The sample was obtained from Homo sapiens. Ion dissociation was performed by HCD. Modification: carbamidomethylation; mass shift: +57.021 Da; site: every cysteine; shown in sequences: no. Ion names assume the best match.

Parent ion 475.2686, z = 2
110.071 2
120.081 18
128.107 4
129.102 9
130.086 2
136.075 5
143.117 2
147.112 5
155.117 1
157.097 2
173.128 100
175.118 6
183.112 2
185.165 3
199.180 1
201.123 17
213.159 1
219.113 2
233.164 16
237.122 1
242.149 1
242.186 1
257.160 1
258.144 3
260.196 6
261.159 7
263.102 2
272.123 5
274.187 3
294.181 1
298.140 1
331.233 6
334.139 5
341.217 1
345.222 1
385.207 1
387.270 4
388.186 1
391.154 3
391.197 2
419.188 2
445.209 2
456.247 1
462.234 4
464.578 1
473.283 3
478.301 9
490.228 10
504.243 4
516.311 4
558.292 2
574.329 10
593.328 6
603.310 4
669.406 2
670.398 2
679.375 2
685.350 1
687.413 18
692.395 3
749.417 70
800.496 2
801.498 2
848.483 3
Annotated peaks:
147.11: y1 +K
260.20: y2 +L
331.23: y3 +A
478.30: y4 +F
593.33: y5 +D
692.40: y6 +V
749.42: y7 +G
848.48: y8 +V
201.12: b2 +TV
258.14: b3 +G
129.10: y1-H2O
130.09: y1-NH3
242.19: y2-H2O
183.11: b2-H2O
173.13: a2
157.10: VG internal
219.11: FA internal
263.10: DF internal
272.12: GVD internal
334.14: DFA internal
419.19: GVDF internal
120.08: imm(F)
Best candidate: TVGVDFALK, 0.99
Modified residues: none; Calculated mass: 948.5280 Da; Source protein: Ras-related protein Rab-7L1 (RAB29, O14966); Position in protein: 39-47; Measured neutral mass: 948.523 Da; Order not shown by the fragments: none